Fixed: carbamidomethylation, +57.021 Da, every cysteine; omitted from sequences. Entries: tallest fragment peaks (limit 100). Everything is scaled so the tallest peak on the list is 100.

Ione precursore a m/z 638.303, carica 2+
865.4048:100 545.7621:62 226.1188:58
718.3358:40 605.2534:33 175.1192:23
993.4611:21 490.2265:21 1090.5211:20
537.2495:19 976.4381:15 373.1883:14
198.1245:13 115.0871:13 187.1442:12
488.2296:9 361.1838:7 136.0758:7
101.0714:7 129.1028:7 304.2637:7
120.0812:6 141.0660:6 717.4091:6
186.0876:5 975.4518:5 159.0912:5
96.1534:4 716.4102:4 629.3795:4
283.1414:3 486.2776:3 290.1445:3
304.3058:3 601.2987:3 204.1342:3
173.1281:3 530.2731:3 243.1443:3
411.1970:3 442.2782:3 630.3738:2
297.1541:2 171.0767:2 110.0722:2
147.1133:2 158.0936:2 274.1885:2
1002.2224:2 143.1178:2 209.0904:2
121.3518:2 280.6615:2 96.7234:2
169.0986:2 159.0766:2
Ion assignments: 101.07 [imm(Q)], 120.08 [imm(F)], 158.09 [a3], 169.10 [int(AP)], 175.12 [y1], 186.09 [b3], 198.12 [int(PQ-28)], 226.12 [int(PQ)], 283.14 [b4], 290.14 [y2], 297.15 [int(APQ)], 361.18 [y3], 373.19 [int(PQF)], 411.20 [b5], 488.23 [y8-18(2+)], 490.23 [y4], 537.25 [y9-17(2+)], 545.76 [y9(2+)], 601.30 [int(PQFLD)], 605.25 [y5], 718.34 [y6], 865.40 [y7], 975.45 [y8-18], 976.44 [y8-17], 993.46 [y8], 1090.52 [y9]
Candidate: GGAPQFLDEADR - near certain
Formula: C54H82N16O20; Calculated mass: 1274.5891 Da; Protein's organism: Toxoplasma gondii; Order not fixed by the main ion series: G1-A3

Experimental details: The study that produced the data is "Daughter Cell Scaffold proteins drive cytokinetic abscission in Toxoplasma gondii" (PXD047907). The material is from Toxoplasma gondii GT1. Experimental condition: material: tachyzoites. The peptides come from proteins digested with trypsin. The measurements were made on Q Exactive.